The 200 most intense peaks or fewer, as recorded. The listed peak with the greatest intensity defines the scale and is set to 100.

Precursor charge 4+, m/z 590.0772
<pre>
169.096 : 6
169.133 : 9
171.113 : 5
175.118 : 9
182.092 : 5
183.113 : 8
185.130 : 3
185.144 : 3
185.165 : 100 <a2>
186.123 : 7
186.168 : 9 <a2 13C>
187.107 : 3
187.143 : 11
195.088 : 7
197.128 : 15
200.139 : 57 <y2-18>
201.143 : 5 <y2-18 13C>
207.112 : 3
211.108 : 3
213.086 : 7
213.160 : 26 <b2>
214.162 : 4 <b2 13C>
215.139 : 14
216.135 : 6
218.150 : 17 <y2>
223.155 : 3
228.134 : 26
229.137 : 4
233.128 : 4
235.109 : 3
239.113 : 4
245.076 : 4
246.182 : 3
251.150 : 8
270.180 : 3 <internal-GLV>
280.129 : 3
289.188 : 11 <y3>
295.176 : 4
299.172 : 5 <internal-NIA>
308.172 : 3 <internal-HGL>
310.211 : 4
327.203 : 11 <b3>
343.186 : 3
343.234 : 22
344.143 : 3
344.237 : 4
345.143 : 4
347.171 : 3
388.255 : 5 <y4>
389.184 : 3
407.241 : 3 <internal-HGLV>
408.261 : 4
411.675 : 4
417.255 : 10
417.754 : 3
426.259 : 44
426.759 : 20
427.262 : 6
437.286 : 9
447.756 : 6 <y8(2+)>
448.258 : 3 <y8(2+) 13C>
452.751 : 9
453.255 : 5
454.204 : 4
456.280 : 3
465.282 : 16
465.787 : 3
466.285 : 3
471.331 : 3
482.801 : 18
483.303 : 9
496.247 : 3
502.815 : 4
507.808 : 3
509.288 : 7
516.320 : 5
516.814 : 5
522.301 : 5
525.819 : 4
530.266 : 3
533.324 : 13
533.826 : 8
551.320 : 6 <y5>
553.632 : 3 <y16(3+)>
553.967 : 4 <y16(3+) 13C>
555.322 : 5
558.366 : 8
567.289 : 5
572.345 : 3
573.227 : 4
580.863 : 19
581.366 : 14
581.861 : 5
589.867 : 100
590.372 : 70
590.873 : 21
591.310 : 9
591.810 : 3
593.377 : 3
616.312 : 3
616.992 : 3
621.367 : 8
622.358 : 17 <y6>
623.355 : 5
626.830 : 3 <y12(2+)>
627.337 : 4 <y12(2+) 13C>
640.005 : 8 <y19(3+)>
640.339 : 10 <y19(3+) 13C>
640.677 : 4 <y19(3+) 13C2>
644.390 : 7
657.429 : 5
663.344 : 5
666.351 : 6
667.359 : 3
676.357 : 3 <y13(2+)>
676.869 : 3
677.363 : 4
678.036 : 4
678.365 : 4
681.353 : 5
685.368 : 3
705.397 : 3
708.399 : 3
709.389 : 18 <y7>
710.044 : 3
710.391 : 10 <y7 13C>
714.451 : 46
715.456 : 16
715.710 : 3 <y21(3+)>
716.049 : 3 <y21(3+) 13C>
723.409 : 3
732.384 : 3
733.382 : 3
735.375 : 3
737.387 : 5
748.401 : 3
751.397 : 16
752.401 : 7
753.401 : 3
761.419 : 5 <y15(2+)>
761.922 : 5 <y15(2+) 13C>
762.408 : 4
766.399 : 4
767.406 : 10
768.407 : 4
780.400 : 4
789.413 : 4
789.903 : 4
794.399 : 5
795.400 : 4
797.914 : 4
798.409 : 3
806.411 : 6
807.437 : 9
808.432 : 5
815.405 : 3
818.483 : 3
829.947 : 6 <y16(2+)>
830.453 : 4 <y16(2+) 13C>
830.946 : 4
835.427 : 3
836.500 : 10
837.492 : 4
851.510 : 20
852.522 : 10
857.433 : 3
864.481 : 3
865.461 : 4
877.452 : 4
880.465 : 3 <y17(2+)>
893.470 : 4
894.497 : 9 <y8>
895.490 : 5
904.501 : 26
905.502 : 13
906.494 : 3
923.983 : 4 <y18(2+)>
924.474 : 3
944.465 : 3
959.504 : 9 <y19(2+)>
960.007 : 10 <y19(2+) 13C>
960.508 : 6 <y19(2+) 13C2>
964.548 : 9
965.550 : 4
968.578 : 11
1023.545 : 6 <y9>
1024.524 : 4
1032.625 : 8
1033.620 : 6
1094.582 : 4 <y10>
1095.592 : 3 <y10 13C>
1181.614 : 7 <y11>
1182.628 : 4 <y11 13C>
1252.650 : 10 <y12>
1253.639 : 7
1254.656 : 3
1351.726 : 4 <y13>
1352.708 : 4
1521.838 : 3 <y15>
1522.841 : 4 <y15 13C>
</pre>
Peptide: VINIASTHGLVASAEK(+57.02)SAYVAAK, medium, 75%
Measured neutral mass: 2356.280 Da

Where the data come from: The sample was prepared from Cupriavidus metallidurans CH34. Sample details: medium: Tris-buffered mineral salt medium with sodium gluconate. Protein digestion was performed with trypsin. Acquisition details: instrument Orbitrap Exploris 480, fragmentation HCD.